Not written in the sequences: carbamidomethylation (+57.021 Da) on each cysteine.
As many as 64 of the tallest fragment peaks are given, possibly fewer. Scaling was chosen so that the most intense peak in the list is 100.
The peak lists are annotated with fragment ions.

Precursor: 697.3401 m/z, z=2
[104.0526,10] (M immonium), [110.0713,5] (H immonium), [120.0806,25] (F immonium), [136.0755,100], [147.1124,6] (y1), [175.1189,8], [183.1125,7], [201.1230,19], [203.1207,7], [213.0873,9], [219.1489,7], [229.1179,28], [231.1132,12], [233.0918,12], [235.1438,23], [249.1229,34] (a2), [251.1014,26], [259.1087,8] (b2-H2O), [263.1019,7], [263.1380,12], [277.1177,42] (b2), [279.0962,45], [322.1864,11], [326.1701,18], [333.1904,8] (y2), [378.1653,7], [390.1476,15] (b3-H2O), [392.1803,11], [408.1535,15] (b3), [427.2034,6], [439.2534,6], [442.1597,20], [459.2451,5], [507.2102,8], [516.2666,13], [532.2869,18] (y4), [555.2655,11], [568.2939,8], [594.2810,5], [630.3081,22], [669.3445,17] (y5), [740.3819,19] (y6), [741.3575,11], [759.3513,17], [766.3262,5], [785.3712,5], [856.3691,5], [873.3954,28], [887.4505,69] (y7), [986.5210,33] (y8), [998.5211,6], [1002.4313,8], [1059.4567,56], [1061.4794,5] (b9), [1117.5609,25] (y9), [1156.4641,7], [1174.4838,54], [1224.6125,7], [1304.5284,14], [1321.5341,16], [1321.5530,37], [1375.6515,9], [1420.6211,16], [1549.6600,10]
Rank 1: EFMVFAHAQWK
Estimated probability: 99%
Modified residues: none; Elemental formula: C67H92N16O15S; Precursor error: +0.6 ppm; Matched intensity: 31%; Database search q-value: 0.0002; Neutral mass: 1392.666 Da

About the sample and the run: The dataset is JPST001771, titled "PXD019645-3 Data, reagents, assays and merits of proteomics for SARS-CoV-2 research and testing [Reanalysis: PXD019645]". The sample: material: cells. Proteins were digested with trypsin. Acquisition was done on Orbitrap Fusion Lumos.